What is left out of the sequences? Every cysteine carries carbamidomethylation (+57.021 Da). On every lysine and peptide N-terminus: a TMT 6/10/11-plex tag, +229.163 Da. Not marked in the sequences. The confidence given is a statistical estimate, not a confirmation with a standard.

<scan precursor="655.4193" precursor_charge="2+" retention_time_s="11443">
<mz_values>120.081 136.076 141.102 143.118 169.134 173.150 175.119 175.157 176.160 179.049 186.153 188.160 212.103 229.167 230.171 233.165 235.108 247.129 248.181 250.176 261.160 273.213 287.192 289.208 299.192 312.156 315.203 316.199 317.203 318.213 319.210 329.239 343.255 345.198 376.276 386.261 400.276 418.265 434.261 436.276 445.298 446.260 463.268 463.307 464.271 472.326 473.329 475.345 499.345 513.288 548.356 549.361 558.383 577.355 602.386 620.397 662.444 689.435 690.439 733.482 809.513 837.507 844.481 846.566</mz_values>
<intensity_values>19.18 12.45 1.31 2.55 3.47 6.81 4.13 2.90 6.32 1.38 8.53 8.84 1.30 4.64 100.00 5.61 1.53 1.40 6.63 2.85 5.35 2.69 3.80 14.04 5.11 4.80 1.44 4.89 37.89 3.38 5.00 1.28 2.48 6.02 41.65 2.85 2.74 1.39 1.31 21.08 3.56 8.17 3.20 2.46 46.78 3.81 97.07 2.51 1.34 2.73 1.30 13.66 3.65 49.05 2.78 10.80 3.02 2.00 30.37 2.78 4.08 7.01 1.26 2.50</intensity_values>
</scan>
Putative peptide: SFILFPK
Match confidence: confident
Competing matches: none
Chemical formula: C60[13C]8H106N10[15N]2O13 | Precursor neutral mass: 1308.824 Da
Ion assignments:
120.081 immonium F
230.171 cleaved tag
233.165 internal FI-CO
261.160 internal FI
289.208 a1
317.203 b1
376.276 y1
436.276 a2
446.260 b2-H2O
464.271 b2
473.329 y2
549.361 a3
577.355 b3
602.386 y3-H2O
620.397 y3
662.444 a4
690.439 b4
733.482 y4
809.513 a5
837.507 b5
846.566 y5

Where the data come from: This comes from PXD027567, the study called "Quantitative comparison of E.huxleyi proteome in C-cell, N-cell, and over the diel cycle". Origin (species): Emiliania huxleyi. Quantitative TMT proteomics of whole-cell Emiliania huxleyi proteome over a 24 hour light/dark cycle, and comparing calcifying C-cells with non-calcifying N-cells. The design samples time points across the diel cycle. Proteins were digested with trypsin. Instrument and fragmentation method: Q Exactive HF, HCD.